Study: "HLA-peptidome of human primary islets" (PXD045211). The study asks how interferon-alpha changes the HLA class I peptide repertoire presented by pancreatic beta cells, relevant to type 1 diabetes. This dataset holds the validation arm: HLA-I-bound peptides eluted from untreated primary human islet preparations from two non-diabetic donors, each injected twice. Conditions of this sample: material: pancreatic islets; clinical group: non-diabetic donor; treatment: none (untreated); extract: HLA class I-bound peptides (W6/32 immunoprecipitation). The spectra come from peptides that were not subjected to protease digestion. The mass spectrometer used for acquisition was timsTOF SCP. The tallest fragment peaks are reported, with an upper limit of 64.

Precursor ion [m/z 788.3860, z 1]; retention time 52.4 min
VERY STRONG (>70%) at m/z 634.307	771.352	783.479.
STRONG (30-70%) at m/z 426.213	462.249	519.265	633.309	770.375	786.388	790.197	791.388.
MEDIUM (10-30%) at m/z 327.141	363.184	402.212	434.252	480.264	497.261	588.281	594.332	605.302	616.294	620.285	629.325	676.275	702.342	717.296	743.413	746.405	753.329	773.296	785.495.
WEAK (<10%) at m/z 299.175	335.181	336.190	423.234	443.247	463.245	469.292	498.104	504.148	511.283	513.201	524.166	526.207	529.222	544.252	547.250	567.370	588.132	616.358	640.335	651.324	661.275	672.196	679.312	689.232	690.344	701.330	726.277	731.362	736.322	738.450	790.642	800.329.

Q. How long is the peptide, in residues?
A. Residue count: 8.

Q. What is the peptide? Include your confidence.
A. GPHAVGNH
Assignment confidence: very high, 99%
Other possibilities: none in contention

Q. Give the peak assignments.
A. y6 (634.307) | p-NH3 (771.352) | p-H2O (770.375) | b5 (462.249) | b7 (633.309) | y4 (426.213) | b6 (519.265) | y5 (497.261) | b4 (363.184) | y3 (327.141) | b7-NH3 (616.294) | a5 (434.252) | b5 iso1 (463.245) | y7 (731.362) | a4 (335.181)